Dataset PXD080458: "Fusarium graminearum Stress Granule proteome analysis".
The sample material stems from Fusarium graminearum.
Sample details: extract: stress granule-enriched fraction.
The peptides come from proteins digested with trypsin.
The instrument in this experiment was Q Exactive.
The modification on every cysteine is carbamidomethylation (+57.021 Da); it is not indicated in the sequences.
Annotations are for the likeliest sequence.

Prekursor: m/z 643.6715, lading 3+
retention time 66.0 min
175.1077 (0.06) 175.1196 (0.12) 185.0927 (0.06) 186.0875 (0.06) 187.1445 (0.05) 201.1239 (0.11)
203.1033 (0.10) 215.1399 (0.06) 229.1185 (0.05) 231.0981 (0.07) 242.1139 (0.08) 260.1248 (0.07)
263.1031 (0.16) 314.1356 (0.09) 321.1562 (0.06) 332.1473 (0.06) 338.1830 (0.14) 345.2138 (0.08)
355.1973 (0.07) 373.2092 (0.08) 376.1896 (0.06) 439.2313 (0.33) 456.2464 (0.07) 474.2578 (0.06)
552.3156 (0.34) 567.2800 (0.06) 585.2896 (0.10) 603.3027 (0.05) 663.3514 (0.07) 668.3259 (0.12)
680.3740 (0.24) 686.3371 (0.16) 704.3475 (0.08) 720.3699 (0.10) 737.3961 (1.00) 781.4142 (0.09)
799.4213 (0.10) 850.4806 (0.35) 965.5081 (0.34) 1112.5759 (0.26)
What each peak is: 175.12 is y1 +R | 338.18 is y2 +Y | 439.23 is y3 +T | 552.32 is y4 +L | 680.37 is y5 +Q | 737.40 is y6 +G | 850.48 is y7 +L | 965.51 is y8 +D | 1112.58 is y9 +F | 203.10 is b2 +TT | 260.12 is b3 +G | 373.21 is b4 +I | 474.26 is b5 +T | 603.30 is b6 +E | 704.35 is b7 +T | 321.16 is y2-NH3 | 663.35 is y5-NH3 | 720.37 is y6-NH3 | 185.09 is b2-H2O | 242.11 is b3-H2O | 355.20 is b4-H2O | 456.25 is b5-H2O | 585.29 is b6-H2O | 686.34 is b7-H2O | 799.42 is b8-H2O | 175.11 is a2 | 345.21 is a4 | 186.09 is int GQ | 187.14 is int IT-CO | 201.12 is int DL-CO | 215.14 is int IT | 229.12 is int DL | 231.10 is int TE | 263.10 is int FD | 314.14 is int TET-H2O | 332.15 is int TET | 376.19 is int IFD
Interpretation: TTGITETIFDLGQLTYR (prob. 99%)
Mods: none
Calculated mass: 1927.9891 Da
Taxon: Gibberella zeae